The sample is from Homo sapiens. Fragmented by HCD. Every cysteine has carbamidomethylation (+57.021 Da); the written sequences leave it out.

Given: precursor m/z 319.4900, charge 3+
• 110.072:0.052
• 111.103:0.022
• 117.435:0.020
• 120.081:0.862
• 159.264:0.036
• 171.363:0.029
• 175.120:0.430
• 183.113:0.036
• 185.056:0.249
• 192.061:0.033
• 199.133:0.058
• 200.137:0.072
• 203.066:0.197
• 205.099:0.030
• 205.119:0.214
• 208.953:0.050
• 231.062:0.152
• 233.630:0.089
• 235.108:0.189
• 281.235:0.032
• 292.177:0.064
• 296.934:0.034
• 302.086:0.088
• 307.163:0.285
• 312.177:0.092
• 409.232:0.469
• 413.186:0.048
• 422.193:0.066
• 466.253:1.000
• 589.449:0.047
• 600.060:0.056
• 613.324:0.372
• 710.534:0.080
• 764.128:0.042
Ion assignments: y1 = 175.120, y2 = 312.177, y3 = 409.232, y3++ = 205.119, y4 = 466.253, y4++ = 233.630, y5 = 613.324, y5++ = 307.163, y7++ = 422.193, y7-H2O++ = 413.186, int. DD-CO = 203.066, int. FG = 205.099, int. DD = 231.062, H immonium = 110.072, F immonium = 120.081
Match: LDDFGPHR
Estimated probability: 90%
Also possible: none close
Mods: none; Chemical formula: C42H61N13O13; Precursor error: -3.1 ppm; Cleavages seen: 6 of 7; Protein match: Uroporphyrinogen decarboxylase (UROD, P06132); Species: Homo sapiens; Precursor neutral mass: 955.448 Da; Order not fixed by the main ion series: none